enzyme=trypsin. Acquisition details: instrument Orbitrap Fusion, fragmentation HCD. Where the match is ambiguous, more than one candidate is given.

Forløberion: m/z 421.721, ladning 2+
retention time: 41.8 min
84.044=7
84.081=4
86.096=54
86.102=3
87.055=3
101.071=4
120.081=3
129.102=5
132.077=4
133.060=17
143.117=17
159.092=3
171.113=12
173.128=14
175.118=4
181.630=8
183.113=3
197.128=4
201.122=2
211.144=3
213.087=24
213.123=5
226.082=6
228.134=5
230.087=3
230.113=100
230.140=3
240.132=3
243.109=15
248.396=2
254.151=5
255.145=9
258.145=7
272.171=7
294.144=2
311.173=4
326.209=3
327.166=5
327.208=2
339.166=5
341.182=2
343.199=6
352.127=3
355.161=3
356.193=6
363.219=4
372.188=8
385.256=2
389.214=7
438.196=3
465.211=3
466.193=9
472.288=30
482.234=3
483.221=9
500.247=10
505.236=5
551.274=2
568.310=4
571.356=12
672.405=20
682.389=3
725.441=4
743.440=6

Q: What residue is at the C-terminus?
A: Asparagine, i.e. N.

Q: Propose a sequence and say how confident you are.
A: SGLNQIPN, 0.98

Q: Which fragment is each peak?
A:
Q-NH3 immonium: 84.044
L/I immonium: 86.096
N immonium: 87.055
Q immonium: 101.071
y1: 133.060
int GL-CO: 143.117
int GL: 171.113
int IP: 211.144
y2-NH3: 213.087
int LN: 228.134
y2: 230.113
b3-H2O: 240.132
int NQ: 243.109
b3: 258.145
y3: 343.199
b4-NH3: 355.161
int LNQ: 356.193
b4: 372.188
b5-H2O: 482.234
b5-NH3: 483.221
b5: 500.247

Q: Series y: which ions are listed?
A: y1, y2 and y3.

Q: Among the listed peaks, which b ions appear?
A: b3, b4 and b5.